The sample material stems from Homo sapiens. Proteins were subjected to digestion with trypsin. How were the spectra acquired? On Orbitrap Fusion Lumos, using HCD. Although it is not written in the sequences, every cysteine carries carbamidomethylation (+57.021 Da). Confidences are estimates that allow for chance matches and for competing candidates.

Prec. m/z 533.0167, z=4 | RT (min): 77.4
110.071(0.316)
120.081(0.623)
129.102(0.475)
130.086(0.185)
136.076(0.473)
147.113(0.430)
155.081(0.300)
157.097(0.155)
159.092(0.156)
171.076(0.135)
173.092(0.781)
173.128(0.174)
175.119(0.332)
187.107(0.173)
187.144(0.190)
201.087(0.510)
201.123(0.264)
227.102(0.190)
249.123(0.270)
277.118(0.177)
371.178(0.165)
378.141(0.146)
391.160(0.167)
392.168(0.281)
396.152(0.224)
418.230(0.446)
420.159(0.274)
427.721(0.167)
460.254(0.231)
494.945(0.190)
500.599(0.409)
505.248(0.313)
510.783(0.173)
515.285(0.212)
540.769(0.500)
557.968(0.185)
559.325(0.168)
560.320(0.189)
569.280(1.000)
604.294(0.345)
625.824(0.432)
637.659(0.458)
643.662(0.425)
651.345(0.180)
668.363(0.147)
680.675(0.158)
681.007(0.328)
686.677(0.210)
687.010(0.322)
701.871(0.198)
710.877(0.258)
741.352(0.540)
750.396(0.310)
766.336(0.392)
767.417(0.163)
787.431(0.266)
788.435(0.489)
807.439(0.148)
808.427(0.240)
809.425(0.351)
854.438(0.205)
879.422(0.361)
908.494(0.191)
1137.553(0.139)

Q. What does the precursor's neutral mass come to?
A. 2128.038 Da, found by subtracting 1.00728 from the m/z and multiplying the difference by 4.

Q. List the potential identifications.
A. AEEEHLGILGPQ(deam)LHADVGDK
How sure: confident, 98%
Close rivals: none found

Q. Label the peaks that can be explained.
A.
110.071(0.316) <H immonium>
120.081(0.623) <?>
129.102(0.475) <y1-H2O>
130.086(0.185) <y1-NH3>
136.076(0.473) <?>
147.113(0.430) <y1>
155.081(0.300) <int(GP)>
157.097(0.155) <int(VG)>
159.092(0.156) <?>
171.076(0.135) <?>
173.092(0.781) <a2>
173.128(0.174) <?>
175.119(0.332) <?>
187.107(0.173) <?>
187.144(0.190) <?>
201.087(0.510) <b2>
201.123(0.264) <?>
227.102(0.190) <int(PQ(deam))>
249.123(0.270) <?>
277.118(0.177) <?>
371.178(0.165) <y7^2+>
378.141(0.146) <int(EEH-H2O)>
391.160(0.167) <?>
392.168(0.281) <?>
396.152(0.224) <int(EEH)>
418.230(0.446) <y4>
420.159(0.274) <?>
427.721(0.167) <y8^2+>
460.254(0.231) <?>
494.945(0.190) <?>
500.599(0.409) <?>
505.248(0.313) <?>
510.783(0.173) <?>
515.285(0.212) <?>
540.769(0.500) <y10^2+>
557.968(0.185) <?>
559.325(0.168) <?>
560.320(0.189) <?>
569.280(1.000) <y11^2+>
604.294(0.345) <y6>
625.824(0.432) <y12^2+>
637.659(0.458) <?>
643.662(0.425) <y18^3+>
651.345(0.180) <?>
668.363(0.147) <?>
680.675(0.158) <?>
681.007(0.328) <?>
686.677(0.210) <y19^3+>
687.010(0.322) <y19^3+ isotope>
701.871(0.198) <y14-H2O^2+>
710.877(0.258) <y14^2+>
741.352(0.540) <y7>
750.396(0.310) <?>
766.336(0.392) <b7>
767.417(0.163) <y15^2+>
787.431(0.266) <?>
788.435(0.489) <?>
807.439(0.148) <?>
808.427(0.240) <?>
809.425(0.351) <?>
854.438(0.205) <y8>
879.422(0.361) <b8>
908.494(0.191) <?>
1137.553(0.139) <y11>

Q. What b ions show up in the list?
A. b2, b7 and b8.